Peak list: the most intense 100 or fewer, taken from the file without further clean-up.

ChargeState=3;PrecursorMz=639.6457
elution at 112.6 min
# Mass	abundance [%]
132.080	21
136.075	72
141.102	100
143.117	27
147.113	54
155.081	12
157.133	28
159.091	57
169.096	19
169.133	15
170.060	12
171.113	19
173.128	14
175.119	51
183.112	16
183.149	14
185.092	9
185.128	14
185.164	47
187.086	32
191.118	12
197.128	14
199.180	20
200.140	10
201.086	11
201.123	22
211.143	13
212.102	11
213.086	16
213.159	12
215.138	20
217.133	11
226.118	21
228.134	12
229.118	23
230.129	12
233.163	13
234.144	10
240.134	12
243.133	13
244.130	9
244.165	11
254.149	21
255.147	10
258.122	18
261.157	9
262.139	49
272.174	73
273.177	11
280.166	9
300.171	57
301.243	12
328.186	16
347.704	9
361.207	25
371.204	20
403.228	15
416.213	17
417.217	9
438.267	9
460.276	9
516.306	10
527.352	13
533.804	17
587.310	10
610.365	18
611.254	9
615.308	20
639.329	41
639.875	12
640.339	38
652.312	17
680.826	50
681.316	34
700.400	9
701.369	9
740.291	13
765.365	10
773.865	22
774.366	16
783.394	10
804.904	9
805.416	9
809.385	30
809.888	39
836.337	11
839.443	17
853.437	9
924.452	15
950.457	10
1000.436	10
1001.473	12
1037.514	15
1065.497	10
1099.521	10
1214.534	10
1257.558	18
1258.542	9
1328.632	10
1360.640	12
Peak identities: y1 = 147.113, y2 = 262.139, y3 = 361.207, y4 = 460.276, y12(2+) = 652.312, y13 = 1360.640, y13(2+) = 680.826, y14(2+) = 773.865, y15(2+) = 809.385, b2 = 300.171, b3 = 371.204, y2-H2O = 244.130, a2 = 272.174, immonium W = 159.091, a2 13C = 273.177, y14(2+) 13C = 774.366, y15(2+) 13C = 809.888
Best match: IWAWGPDNNGPNIVVDK with a sodium ion in place of a proton (+21.982 Da) (unlocalised) - strong
From protein: Tr-type G domain-containing protein (PANT1444_LOCUS1157, A0A7S0E0A0)
Precursor neutral mass: 1915.915 Da

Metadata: Conditions of this sample: method: Q Exactive HF. Proteolysis: trypsin. The spectra were recorded with HCD fragmentation.